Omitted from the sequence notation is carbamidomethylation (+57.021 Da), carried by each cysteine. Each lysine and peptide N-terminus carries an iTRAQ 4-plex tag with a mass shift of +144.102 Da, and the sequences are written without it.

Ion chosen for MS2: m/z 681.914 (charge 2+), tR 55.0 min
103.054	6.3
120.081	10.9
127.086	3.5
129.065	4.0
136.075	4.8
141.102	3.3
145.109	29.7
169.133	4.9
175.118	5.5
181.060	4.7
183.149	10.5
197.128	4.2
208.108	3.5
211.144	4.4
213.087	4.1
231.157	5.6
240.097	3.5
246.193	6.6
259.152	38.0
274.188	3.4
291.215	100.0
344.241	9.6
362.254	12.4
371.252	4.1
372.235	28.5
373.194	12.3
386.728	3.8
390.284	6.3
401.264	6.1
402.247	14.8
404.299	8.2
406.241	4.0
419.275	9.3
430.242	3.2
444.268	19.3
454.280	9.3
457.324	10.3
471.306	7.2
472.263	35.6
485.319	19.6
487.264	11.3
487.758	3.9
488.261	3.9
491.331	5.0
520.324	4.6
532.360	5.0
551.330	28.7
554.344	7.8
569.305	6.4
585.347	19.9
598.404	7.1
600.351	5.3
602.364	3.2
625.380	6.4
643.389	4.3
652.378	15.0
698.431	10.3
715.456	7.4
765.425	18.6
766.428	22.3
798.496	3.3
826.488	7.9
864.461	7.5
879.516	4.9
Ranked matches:
* NIILPVYDK | 0.99
Calculated mass: 1361.8162 Da
Share of listed intensity explained: 41%
Protein match: Apolipoprotein B-100 (APOB, P04114)
Taxon: Homo sapiens
Peak labels:
103.054	6.3 <?>
120.081	10.9 <?>
127.086	3.5 <?>
129.065	4.0 <?>
136.075	4.8 <imm. Y>
141.102	3.3 <?>
145.109	29.7 <cleaved tag>
169.133	4.9 <?>
175.118	5.5 <?>
181.060	4.7 <?>
183.149	10.5 <?>
197.128	4.2 <?>
208.108	3.5 <?>
211.144	4.4 <?>
213.087	4.1 <?>
231.157	5.6 <a1>
240.097	3.5 <?>
246.193	6.6 <?>
259.152	38.0 <b1>
274.188	3.4 <y1-NH3>
291.215	100.0 <y1>
344.241	9.6 <a2>
362.254	12.4 <?>
371.252	4.1 <?>
372.235	28.5 <b2>
373.194	12.3 <?>
386.728	3.8 <?>
390.284	6.3 <?>
401.264	6.1 <?>
402.247	14.8 <?>
404.299	8.2 <?>
406.241	4.0 <y2>
419.275	9.3 <?>
430.242	3.2 <?>
444.268	19.3 <?>
454.280	9.3 <?>
457.324	10.3 <a3>
471.306	7.2 <?>
472.263	35.6 <?>
485.319	19.6 <b3>
487.264	11.3 <?>
487.758	3.9 <?>
488.261	3.9 <?>
491.331	5.0 <?>
520.324	4.6 <?>
532.360	5.0 <?>
551.330	28.7 <?>
554.344	7.8 <?>
569.305	6.4 <y3>
585.347	19.9 <?>
598.404	7.1 <b4>
600.351	5.3 <?>
602.364	3.2 <?>
625.380	6.4 <?>
643.389	4.3 <?>
652.378	15.0 <?>
698.431	10.3 <?>
715.456	7.4 <?>
765.425	18.6 <y5>
766.428	22.3 <?>
798.496	3.3 <?>
826.488	7.9 <?>
864.461	7.5 <?>
879.516	4.9 <?>

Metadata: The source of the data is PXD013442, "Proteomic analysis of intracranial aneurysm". The sample derives from Homo sapiens. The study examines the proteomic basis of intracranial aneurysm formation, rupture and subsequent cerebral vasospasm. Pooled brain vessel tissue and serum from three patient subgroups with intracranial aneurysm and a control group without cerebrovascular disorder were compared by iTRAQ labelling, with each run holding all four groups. Conditions of this sample: material: brain vessel tissue; groups in itraq mix: control and three intracranial aneurysm subgroups (pooled). Proteins were proteolysed with trypsin. The spectra come from LTQ Orbitrap, and fragmentation was by HCD.